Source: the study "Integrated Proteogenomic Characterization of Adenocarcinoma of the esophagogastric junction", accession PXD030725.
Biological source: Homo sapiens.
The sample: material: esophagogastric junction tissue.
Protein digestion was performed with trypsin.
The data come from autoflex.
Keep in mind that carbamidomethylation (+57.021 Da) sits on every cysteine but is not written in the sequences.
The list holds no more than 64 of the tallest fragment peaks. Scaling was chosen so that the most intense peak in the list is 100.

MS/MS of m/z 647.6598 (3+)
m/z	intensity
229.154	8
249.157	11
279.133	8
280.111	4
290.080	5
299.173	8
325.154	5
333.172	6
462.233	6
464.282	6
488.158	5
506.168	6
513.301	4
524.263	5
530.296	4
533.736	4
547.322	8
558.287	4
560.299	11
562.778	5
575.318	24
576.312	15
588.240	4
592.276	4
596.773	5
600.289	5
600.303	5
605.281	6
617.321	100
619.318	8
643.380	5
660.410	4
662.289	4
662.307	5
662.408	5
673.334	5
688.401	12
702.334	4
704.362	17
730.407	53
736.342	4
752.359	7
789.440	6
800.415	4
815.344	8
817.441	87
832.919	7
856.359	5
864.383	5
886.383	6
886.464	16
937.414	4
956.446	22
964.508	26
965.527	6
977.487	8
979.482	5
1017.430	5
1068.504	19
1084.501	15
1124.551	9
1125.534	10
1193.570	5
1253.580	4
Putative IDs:
1. IYLGQLECFSLGNLDAK (confidence 99%)
Mods: only the fixed ones
Chemical formula: C87H137N21O27S
Monoisotopic mass: 1939.9713 Da
Error: -7.1 ppm
Matched intensity: 59%
Cleavages seen: 10 of 16
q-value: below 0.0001
Protein's organism: Homo sapiens
What each peak is:
a2: 249.16
int(EC): 290.08
int(LGQ): 299.17
y3: 333.17
int(YLGQ): 462.23
a5: 547.32
b5-NH3: 558.29
y5: 560.30
y10++: 562.78
b5: 575.32
y6-NH3: 600.30
y6: 617.32
a6: 660.41
b6: 688.40
y7: 730.41
b7-NH3: 800.42
b7: 817.44
y15++: 832.92
y9: 964.51
b8: 977.49
b9: 1124.55
b10-H2O: 1193.57
y11: 1253.58